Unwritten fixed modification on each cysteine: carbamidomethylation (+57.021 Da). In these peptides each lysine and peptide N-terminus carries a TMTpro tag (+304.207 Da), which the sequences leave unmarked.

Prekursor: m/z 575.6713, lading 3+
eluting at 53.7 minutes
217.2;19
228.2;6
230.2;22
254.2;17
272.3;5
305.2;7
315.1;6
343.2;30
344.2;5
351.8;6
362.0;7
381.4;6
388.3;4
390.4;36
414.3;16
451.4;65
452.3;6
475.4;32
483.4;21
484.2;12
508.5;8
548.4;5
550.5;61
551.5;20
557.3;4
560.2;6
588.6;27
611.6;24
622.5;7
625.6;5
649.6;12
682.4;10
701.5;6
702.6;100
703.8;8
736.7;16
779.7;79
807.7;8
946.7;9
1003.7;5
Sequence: GIINPFPACK
Posterior probability: 99%
Modified residues: only the fixed ones | Calculated monoisotopic mass: 1723.9940 Da | Precursor mass error: -1.1 ppm | Backbone bonds with an ion: 6 of 9 | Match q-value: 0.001 | Protein: Kinesin-like protein KIF21A (Kif21a, Q9QXL2) | Organism: Mus musculus | Observed mass: 1723.992 Da
Annotation:
ion	m/z
y4^2+	390.4
y1	451.4
y1 M+1	452.3
b2	475.4
b3	588.6
y2	611.6
y3 or y9^2+	682.4
b4	702.6
b4 M+1	703.8
y4	779.7
b6	946.7

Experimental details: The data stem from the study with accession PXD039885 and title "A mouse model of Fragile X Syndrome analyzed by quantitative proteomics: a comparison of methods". Taxonomy: Mus musculus. Sample conditions: material: cerebellum; tmt mix: wild type and Fmr1 knockout. The peptides result from digestion with trypsin. MS/MS on Orbitrap Eclipse, fragmentation by HCD. Fragment m/z values are accurate only to about 0.5.